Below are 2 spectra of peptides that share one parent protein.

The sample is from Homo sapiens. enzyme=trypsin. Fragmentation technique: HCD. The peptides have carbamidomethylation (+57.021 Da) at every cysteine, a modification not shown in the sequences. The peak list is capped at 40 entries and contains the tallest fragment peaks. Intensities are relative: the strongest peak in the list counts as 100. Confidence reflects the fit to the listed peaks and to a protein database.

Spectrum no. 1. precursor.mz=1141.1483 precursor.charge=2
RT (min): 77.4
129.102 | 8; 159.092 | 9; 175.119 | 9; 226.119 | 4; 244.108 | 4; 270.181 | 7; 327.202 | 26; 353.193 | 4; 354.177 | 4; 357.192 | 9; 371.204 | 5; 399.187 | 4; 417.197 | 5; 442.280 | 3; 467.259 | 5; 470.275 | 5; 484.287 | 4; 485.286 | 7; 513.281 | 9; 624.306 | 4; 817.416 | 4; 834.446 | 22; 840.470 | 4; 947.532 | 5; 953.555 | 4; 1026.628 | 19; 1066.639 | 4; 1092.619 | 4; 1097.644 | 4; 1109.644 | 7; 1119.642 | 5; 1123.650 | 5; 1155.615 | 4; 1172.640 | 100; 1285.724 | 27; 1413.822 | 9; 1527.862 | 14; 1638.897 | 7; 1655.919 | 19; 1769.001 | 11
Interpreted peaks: y1 +R at 175.119 | y5 at 624.306 | y7 +PI at 834.446 | y8 +L at 947.532 | y10 +PQ at 1172.640 | y11 +L at 1285.724 | y12 +K at 1413.822 | y13 +N at 1527.862 | y14 +Q at 1655.919 | y15 +I at 1769.001 | b2 +[+43.0058]-LL at 270.181 | b3 +G at 327.202 | b4 +W at 513.281 | b9 at 1109.644 | y7-NH3 at 817.416 | y10-NH3 at 1155.615 | y14-NH3 at 1638.897 | b9-NH3 at 1092.619 | a1 at 129.102 | a4 at 485.286 | internal-PQ at 226.119 | internal-GW at 244.108 | internal-LGW at 357.192 | internal-QNK at 371.204 | internal-LGWI at 470.275 | internal-IQNK at 484.287 | imm(W) at 159.092
Candidate peptides:
1) [+43.0058]-LLGWIQNKLPQLPITNFSR	firm, 99%

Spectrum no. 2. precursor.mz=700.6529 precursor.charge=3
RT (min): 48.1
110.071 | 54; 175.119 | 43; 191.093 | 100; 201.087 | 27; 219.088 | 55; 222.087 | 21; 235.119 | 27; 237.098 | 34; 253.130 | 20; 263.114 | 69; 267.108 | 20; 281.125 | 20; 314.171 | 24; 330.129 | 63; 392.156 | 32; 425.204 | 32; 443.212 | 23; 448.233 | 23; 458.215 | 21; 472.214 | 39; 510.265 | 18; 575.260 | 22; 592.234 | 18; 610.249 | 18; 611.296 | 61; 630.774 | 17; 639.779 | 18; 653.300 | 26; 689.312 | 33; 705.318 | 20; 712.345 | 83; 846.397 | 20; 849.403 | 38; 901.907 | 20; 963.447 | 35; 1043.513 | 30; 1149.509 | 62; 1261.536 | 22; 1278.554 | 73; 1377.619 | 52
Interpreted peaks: y1 +R at 175.119 | y3 +CI at 448.233 | y4 +Y at 611.296 | y5 +T at 712.345 | y6 +H at 849.403 | y6^2+ at 425.204 | y7 +N at 963.447 | y9 +GE at 1149.509 | y9^2+ at 575.260 | y10 +E at 1278.554 | y10^2+ at 639.779 | y11 +V at 1377.619 | y11^2+ at 689.312 | b2 +[+42.0106]-TH at 281.125 | b5 +EAE at 610.249 | y10-NH3 at 1261.536 | y10-H2O^2+ at 630.774 | y15-NH3^2+ at 901.907 | b2-H2O at 263.114 | b3-H2O at 392.156 | b5-H2O at 592.234 | b6-H2O at 705.318 | a2 at 253.130 | internal-EA at 201.087 | internal-HE at 267.108 | internal-AEI at 314.171 | internal-EAE at 330.129 | internal-EAEI at 443.212 | imm(H) at 110.071
Candidate peptides:
1) [+42.0106]-THEAEIVEGENHTYCIR	firm, 99%

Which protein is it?
Filamin-A (FLNA, P21333).